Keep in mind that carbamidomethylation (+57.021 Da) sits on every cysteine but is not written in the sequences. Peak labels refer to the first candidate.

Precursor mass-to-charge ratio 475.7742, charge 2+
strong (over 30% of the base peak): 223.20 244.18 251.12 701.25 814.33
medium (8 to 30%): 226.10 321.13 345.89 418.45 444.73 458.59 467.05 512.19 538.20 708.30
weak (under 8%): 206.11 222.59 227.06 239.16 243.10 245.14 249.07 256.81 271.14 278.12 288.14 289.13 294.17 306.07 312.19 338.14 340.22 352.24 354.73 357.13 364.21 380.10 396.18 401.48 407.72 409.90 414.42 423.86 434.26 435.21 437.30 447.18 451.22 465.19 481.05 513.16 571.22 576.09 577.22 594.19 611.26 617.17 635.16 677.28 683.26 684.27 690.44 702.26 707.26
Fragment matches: 244.18 y2, 226.10 y2-H2O or b2-NH3, 708.30 y6, 594.19 b5, 576.09 b5-H2O, 571.22 y5, 707.26 b6, 243.10 b2, 357.13 y3, 481.05 b4, 380.10 b3
Interpretation: NQHTLLPK
Match probability: 0.99
Other possibilities: nothing close
Elemental formula: C42H71N13O12 | Precursor error: -0.7 ppm | Bond coverage: 5 of 7 | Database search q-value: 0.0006 | Organism: Bacillus subtilis | Neutral mass: 949.534 Da | Order not fixed by the main ion series: N1-Q2, P7-K8

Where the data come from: The sample was prepared from Bacillus subtilis subsp. subtilis NCIB 3610 = ATCC 6051 = DSM 10. Sample details: strain: NCIB 3610; material: pellicle biofilm cells; time: 32 h. Protease for the digest: trypsin. Tandem mass spectra were obtained by HCD. The fragment scans are low resolution (about ±0.5 m/z).